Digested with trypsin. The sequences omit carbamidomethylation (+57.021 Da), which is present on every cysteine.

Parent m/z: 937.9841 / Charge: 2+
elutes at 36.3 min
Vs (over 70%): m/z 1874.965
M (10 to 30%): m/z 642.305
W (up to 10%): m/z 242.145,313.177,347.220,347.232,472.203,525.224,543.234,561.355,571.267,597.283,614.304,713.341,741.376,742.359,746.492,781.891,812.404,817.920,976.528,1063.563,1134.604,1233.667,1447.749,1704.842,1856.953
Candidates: {"GLAADDVVASDDGKTLTVK": "firm"}
Modified residues: none; Molecular formula: C79H135N21O31; Calculated monoisotopic mass: 1873.9633 Da; Precursor mass error: -5.1 ppm; Explained intensity: 88%; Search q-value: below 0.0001; Measured neutral mass: 1873.954 Da; Order not shown by the fragments: G1-L2, G13-K14, T15-L16, T17-K19
Fragment assignments:
m/z 347.23: y3
m/z 525.22: b6-H2O
m/z 543.23: b6
m/z 561.36: y5
m/z 642.31: b7
m/z 741.38: b8
m/z 746.49: y7
m/z 781.89: y15++
m/z 812.40: b9
m/z 976.53: y9
m/z 1063.56: y10
m/z 1134.60: y11
m/z 1233.67: y12
m/z 1447.75: y14
m/z 1704.84: y17
m/z 1874.97: precursor